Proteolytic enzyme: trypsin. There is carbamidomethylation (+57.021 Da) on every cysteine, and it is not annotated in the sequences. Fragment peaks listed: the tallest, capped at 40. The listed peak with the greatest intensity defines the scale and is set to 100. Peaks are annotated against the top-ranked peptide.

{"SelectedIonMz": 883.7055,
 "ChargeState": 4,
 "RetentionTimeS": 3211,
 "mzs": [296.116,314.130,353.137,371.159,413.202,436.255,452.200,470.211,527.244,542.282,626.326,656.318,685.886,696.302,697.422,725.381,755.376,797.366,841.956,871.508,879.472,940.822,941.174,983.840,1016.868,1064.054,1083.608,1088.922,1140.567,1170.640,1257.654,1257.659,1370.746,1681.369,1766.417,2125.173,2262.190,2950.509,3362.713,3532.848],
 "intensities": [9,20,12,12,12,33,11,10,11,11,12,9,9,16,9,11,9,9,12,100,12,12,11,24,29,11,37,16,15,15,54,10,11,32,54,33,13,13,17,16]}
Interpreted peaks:
- 371.159: int GPSE
- 413.202: int PSEV
- 436.255: y8++
- 542.282: y10++
- 626.326: int PSRGEV
- 685.886: y13++
- 871.508: y8
- 879.472: precursor-NH3++++
- 940.822: y27+++
- 983.840: y28+++
- 1016.868: y29+++
- 1083.608: y10
- 1088.922: y31+++
- 1170.640: y11
- 1257.654: y12
- 1370.746: y13
- 1681.369: y32++
- 1766.417: precursor++
- 2125.173: y21
- 2262.190: y22
First choice: IGPSEVENALMEHPAVSETAVISSPDPSRGEVVK
Assignment confidence: good
Could also be: none close
Formula: C151H247N41O54S
Calculated monoisotopic mass: 3530.7563 Da
Precursor error: +10.4 ppm
Matched intensity: 69%
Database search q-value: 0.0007
Neutral mass: 3530.793 Da
Stretches of unproven order: I1-G2, S4-E5, N8-E12, P14-V21, P25-D26, P27-K34